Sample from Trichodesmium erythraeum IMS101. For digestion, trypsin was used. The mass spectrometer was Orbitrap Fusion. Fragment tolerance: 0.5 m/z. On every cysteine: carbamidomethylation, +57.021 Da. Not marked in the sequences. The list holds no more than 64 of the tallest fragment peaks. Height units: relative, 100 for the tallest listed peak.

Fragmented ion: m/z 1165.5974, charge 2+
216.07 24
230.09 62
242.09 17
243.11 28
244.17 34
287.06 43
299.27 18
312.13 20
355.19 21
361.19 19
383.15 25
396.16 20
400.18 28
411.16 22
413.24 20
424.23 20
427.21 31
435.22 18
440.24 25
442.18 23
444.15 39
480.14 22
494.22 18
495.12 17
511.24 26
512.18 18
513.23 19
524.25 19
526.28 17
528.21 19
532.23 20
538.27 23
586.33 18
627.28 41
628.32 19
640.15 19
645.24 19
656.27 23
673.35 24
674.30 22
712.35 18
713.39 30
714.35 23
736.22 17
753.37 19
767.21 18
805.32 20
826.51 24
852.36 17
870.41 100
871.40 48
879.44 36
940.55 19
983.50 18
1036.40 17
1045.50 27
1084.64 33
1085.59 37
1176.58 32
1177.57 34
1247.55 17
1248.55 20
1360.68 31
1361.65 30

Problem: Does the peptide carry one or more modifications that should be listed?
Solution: No, nothing to report.

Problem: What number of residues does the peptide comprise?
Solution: It has 21 residues.

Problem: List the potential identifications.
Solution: NDGLQNQSILYTLPTLDAEPK
Chance of being right: 99%
Not ruled out: nothing close

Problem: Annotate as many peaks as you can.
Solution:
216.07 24 ?
230.09 62 b2+
242.09 17 ?
243.11 28 ?
244.17 34 y2+
287.06 43 b3+
299.27 18 ?
312.13 20 ?
355.19 21 y3-H2O+
361.19 19 ?
383.15 25 b4-NH3+
396.16 20 ?
400.18 28 b4+
411.16 22 ?
413.24 20 ?
424.23 20 ?
427.21 31 y4-NH3+
435.22 18 ?
440.24 25 ?
442.18 23 ?
444.15 39 y4+
480.14 22 ?
494.22 18 ?
495.12 17 ?
511.24 26 b5-NH3+
512.18 18 ?
513.23 19 ?
524.25 19 ?
526.28 17 ?
528.21 19 b5+
532.23 20 ?
538.27 23 ?
586.33 18 ?
627.28 41 ?
628.32 19 ?
640.15 19 ?
645.24 19 ?
656.27 23 ?
673.35 24 ?
674.30 22 ?
712.35 18 ?
713.39 30 ?
714.35 23 ?
736.22 17 ?
753.37 19 b7-NH3+
767.21 18 ?
805.32 20 ?
826.51 24 ?
852.36 17 ?
870.41 100 y8+
871.40 48 y8+ isotope
879.44 36 ?
940.55 19 ?
983.50 18 y9+
1036.40 17 ?
1045.50 27 ?
1084.64 33 y10+
1085.59 37 ?
1176.58 32 ?
1177.57 34 ?
1247.55 17 y11+
1248.55 20 ?
1360.68 31 y12+
1361.65 30 y12+ isotope

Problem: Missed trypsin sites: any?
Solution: No missed sites.

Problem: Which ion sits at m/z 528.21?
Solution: The ion at m/z 528.21 is b5+, corresponding to the first 5 residues (NDGLQ), charge 1+.